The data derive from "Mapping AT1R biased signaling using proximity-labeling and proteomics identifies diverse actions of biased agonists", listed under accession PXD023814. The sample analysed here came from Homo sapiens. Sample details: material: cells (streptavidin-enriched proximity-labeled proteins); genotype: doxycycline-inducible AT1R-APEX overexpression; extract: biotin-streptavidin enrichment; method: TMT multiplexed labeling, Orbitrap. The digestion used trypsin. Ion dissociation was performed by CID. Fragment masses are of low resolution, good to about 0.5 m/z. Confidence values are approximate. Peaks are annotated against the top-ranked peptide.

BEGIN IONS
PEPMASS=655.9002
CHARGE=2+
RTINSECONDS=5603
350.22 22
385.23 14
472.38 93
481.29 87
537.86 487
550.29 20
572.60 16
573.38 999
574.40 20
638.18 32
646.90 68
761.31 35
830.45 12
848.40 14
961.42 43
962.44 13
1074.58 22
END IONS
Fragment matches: 350.22: y3; 550.29: y5; 761.31: b5; 848.40: b6; 961.42: b7; 1074.58: b8; 830.45: b6-H2O; 646.90: parent-H2O(2+); 962.44: b7 M+1
Best hit: (tmt)-SAFLLSILAF, 0.90
PTMs: a TMT 6/10/11-plex tag on the N-terminus
Molecular formula: C62[13C]4H104N11[15N]O15
Calculated mass: 1309.7849 Da
Error: +0.7 ppm
Bonds covered: 4 of 9
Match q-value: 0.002
Source protein: Monocarboxylate transporter 1 (SLC16A1, P53985)
Protein positions: 298-307
Taxon: Homo sapiens
Measured neutral mass: 1309.786 Da
Specificity: one end was not made by the enzyme
Residues the ladder does not order: S1-L5, A9-F10